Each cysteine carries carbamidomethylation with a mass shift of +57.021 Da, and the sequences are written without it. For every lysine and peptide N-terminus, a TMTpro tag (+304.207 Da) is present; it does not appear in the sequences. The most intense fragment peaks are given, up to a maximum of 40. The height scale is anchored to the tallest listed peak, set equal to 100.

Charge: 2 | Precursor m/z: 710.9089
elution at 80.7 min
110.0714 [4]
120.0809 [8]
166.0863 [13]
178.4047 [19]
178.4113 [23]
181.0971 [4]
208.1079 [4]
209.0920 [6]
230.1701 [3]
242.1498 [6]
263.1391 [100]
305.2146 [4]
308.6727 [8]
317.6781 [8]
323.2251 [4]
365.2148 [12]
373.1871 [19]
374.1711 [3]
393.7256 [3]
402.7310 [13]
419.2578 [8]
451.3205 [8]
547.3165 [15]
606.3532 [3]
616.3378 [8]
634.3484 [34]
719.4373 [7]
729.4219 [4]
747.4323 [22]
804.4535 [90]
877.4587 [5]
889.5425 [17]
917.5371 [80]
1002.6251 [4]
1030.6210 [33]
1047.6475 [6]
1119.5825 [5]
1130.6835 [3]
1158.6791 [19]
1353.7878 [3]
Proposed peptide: NQSIGLIQPF
Estimated confidence: confident
Elemental formula: C59[13C]7H106N14[15N]2O18; Calculated mass: 1419.8047 Da; Precursor mass error: -1.0 ppm; Explained intensity: 78%; From protein: Leucyl-cystinyl aminopeptidase (LNPEP, Q9UIQ6); Location: 145-154; Taxon: Homo sapiens; Measured neutral mass: 1419.803 Da; Specificity: one end was not made by the enzyme
Peaks accounted for: 120.0809 [immonium F]; 166.0863 [y1+]; 242.1498 [int IQ]; 263.1391 [y2+]; 305.2146 [cleaved tag]; 373.1871 [y3-H2O+]; 374.1711 [y3-NH3+]; 419.2578 [b1+]; 547.3165 [b2+]; 606.3532 [a3+]; 616.3378 [b3-H2O+]; 634.3484 [b3+]; 719.4373 [a4+]; 729.4219 [b4-H2O+]; 747.4323 [b4+]; 804.4535 [b5+]; 889.5425 [a6+]; 917.5371 [b6+]; 1002.6251 [a7+]; 1030.6210 [b7+]; 1130.6835 [a8+]; 1158.6791 [b8+]

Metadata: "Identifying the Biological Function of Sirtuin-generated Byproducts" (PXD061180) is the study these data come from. Sample origin: Homo sapiens. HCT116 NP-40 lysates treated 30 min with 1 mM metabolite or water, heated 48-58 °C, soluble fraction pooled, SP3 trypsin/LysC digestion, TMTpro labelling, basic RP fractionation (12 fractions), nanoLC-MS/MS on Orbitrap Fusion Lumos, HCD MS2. Experimental condition: strain: HCT116; material: cell lysate; extract: soluble fraction after 48-58 °C heat gradient; multiplexed treatments: water control, O-acetyl-ADP-ribose, ADP-ribose, nicotinamide, NAD, AMP (1 mM each). enzyme=trypsin. Run on Orbitrap Fusion Lumos, fragmented with HCD.